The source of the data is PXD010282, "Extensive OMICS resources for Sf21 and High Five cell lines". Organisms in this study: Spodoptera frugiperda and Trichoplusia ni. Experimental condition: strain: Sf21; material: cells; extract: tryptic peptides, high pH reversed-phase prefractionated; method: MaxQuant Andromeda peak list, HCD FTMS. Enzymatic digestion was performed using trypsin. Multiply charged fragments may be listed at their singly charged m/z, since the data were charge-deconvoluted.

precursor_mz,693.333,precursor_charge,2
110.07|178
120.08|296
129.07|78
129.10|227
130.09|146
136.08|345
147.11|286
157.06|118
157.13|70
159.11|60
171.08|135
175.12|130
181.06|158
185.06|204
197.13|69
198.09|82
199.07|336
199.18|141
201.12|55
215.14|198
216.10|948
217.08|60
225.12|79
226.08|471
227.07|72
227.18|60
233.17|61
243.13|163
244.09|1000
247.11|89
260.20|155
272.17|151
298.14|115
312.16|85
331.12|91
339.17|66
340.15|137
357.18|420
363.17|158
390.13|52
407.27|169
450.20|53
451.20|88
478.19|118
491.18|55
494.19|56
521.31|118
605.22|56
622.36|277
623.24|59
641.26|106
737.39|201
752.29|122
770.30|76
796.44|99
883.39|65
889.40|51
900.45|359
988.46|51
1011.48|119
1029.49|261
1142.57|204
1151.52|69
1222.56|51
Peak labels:
mz,ion
147.11,y1
260.20,y2
407.27,y3
521.31,y4
622.36,y5
737.39,y6
900.45,y7
1029.49,y8
1142.57,y9
244.09,b2
357.18,b3
129.10,y1-H2O
130.09,y1-NH3
1011.48,y8-H2O
226.08,b2-H2O
227.07,b2-NH3
339.17,b3-H2O
340.15,b3-NH3
216.10,a2
199.07,internal-DT-H2O
215.14,internal-EL-CO
217.08,internal-DT
225.12,internal-EL-H2O
243.13,internal-EL
331.12,internal-DTN
363.17,internal-TNF
478.19,internal-DTNF
494.19,internal-YDTN
120.08,immonium F
136.08,immonium Y
Best match: NELEYDTNFIK
Confidence: 0.99
Not ruled out: none found
Modified residues: none; Calculated monoisotopic mass: 1384.6511 Da; Share of listed intensity explained: 71%; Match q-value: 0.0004; Residues the ladder does not order: N1-E2